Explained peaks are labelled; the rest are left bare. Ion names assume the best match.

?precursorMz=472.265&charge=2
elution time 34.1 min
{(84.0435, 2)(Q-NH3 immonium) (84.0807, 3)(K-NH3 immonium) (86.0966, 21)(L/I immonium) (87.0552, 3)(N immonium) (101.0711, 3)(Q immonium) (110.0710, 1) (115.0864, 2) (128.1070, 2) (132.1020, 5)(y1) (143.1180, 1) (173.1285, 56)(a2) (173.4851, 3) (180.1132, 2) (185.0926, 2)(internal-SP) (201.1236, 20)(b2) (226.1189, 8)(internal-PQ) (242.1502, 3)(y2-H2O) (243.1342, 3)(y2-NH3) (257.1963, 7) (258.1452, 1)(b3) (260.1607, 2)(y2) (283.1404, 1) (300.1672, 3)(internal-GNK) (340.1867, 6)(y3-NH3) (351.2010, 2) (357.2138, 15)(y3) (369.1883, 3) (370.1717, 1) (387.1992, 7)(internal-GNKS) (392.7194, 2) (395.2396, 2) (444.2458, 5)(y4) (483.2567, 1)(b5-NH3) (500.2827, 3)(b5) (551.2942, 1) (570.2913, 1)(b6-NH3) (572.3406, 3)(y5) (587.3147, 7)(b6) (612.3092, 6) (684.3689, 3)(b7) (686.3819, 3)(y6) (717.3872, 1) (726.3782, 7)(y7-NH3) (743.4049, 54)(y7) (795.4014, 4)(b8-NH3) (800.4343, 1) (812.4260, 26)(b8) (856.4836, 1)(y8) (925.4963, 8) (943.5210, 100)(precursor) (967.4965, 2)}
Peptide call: SLGNKSPQL
Confidence: 99%
Modified residues: none
Formula: C40H70N12O14
Theoretical neutral mass: 942.5134 Da
Explained intensity: 89%
Cleavages seen: 8 of 8
Protein's organism: Homo sapiens
Precursor neutral mass: 942.515 Da

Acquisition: This one is from Homo sapiens. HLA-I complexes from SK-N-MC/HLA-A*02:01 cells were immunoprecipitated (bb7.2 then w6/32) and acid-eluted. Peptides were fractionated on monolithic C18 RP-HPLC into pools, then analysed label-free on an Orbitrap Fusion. Sample conditions: run type: fraction series; strain: SK-N-MC expressing HLA-A*02:01; material: cells; health: Ewing sarcoma; treatment: untreated; extract: HLA class I peptides (bb7.2 immunoprecipitation); fraction: 3. The spectra come from peptides that were not subjected to protease digestion. Analysis was carried out on Orbitrap Fusion.